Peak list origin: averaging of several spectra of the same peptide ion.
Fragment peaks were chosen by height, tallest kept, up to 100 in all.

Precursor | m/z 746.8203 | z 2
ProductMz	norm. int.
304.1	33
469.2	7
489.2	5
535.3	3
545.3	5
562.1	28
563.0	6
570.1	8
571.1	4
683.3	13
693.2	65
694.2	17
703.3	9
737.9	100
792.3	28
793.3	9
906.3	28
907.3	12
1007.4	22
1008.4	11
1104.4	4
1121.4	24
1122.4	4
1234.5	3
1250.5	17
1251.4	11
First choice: QNENTNVMEEER
Match confidence: very strong
Elemental formula: C57H93N19O26S; Calculated monoisotopic mass: 1491.6260 Da; Matched intensity: 92%; Cleavages seen: 8 of 11; Order not shown by the fragments: Q1-N2, E11-R12
Annotated peaks: 304.1 = y2, 562.1 = y4, 693.2 = y5, 792.3 = y6, 906.3 = y7, 1007.4 = y8, 1121.4 = y9, 1250.5 = y10, 545.3 = y4-NH3, 1104.4 = y9-NH3, 469.2 = b4-NH3, 570.1 = b5-NH3, 737.9 = prec-H2O^2, 563.0 = y4 13C, 694.2 = y5 13C, 793.3 = y6 13C, 907.3 = y7 13C, 1008.4 = y8 13C, 1122.4 = y9 13C, 1251.4 = y10 13C

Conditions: Species of origin: Zea mays. The technique used to fragment the peptides was HCD. Expect fragment mass errors of up to 0.5 m/z.